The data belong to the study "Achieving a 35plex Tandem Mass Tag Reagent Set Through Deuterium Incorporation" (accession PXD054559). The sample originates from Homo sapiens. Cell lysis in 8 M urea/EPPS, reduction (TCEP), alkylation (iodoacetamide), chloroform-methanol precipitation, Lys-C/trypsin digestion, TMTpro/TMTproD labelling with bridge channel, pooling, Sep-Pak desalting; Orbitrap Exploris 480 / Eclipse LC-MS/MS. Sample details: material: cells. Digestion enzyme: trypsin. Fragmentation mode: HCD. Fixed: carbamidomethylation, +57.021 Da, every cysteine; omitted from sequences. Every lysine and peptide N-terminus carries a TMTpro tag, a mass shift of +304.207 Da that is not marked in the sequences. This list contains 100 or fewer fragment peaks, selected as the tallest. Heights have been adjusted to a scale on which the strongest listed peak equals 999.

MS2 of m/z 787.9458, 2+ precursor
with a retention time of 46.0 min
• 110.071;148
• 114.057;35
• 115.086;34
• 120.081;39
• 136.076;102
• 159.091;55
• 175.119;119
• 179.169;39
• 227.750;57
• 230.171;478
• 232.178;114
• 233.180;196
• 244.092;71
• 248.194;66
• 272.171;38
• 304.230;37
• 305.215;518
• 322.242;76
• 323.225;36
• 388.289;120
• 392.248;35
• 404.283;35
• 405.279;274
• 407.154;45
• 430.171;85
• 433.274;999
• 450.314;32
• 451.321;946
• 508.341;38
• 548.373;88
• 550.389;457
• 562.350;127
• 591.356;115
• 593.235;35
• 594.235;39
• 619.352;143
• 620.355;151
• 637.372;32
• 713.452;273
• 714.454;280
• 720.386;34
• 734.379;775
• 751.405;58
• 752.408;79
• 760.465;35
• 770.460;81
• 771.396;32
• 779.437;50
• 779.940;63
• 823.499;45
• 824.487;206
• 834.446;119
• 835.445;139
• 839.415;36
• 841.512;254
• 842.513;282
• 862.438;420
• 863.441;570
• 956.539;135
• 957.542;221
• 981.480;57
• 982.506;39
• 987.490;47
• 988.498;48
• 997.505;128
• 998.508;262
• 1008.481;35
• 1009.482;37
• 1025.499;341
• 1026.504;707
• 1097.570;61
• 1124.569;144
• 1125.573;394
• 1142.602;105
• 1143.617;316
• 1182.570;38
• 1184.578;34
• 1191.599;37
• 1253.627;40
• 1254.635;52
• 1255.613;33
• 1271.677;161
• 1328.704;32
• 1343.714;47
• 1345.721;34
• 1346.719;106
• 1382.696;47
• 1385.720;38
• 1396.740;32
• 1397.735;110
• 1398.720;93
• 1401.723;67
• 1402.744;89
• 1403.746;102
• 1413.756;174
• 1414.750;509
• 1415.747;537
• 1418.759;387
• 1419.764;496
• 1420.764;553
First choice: QWDQYVK
Chance of being right: 99%
Modifications: only the fixed ones
Elemental formula: C61[13C]14H113N13[15N]4O19
Matched intensity: 40%
Bonds covered: 6 of 6
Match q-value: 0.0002
Protein match: Phosphatidylcholine transfer protein (PCTP, Q9UKL6)
Protein positions: 80-86
Taxon: Homo sapiens
Residues the ladder does not order: none
Annotation: immonium Y at 136.076 | immonium W at 159.091 | cleaved tag at 305.215 | a1 at 405.279 | internal DQY at 407.154 | internal WDQ at 430.171 | b1 at 433.274 | y1 at 451.321 | y2 at 550.389 | a2 at 591.356 | internal WDQY at 593.235 | b2 at 619.352 | y3 at 713.452 | b3 at 734.379 | prec-NH3 2+ at 779.437 | prec-NH3 2+ M+1 at 779.940 | y4-H2O at 823.499 | y4-NH3 at 824.487 | a4 at 834.446 | y4 at 841.512 | b4 at 862.438 | y5 at 956.539 | a5 at 997.505 | b5-NH3 at 1008.481 | b5-NH3 M+1 at 1009.482 | b5 at 1025.499 | b6 at 1124.569